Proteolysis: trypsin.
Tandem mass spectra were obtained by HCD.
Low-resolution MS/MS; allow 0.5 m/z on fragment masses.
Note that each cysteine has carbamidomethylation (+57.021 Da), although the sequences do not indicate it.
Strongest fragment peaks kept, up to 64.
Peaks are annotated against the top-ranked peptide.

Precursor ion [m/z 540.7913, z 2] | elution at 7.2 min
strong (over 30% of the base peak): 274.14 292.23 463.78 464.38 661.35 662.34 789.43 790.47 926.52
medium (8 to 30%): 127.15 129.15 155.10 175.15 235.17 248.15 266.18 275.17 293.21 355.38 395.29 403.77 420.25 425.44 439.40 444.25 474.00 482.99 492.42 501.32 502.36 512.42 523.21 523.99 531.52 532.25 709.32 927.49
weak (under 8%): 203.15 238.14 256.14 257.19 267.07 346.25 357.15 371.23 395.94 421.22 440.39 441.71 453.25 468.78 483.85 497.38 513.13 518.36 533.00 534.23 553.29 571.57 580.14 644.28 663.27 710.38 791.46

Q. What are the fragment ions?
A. y1 +R at 175.15; y4 +GVL at 444.25; y5 +G at 501.32; y6 +C at 661.35; y7 +K at 789.43; y7++ at 395.29; y8 +H at 926.52; y8++ at 463.78; y9++ +P at 512.42; b2 +GP at 155.10; b3 +H at 292.23; b4 +K at 420.25; b5 +C at 580.14; y6-NH3 at 644.28; b3-H2O at 274.14; a2 at 127.15; y5 isotope at 502.36; y6 isotope at 662.34; y7 isotope at 790.47; y8 isotope at 927.49

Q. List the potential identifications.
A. GPHKCGGVLR
Confidence in the match: 99%
Other contenders: none in contention

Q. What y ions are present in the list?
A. y1, y4, y5, y6, y7, y8 and y9.

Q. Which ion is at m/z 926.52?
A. Assignment for m/z 926.52: y8, i.e. the last 8 residues (HKCGGVLR), charge 1+.

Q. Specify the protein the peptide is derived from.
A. Carbohydrate-binding protein AQN-1 (P26322), residues 5 to 14 (not unique: other genes encoding it, 5).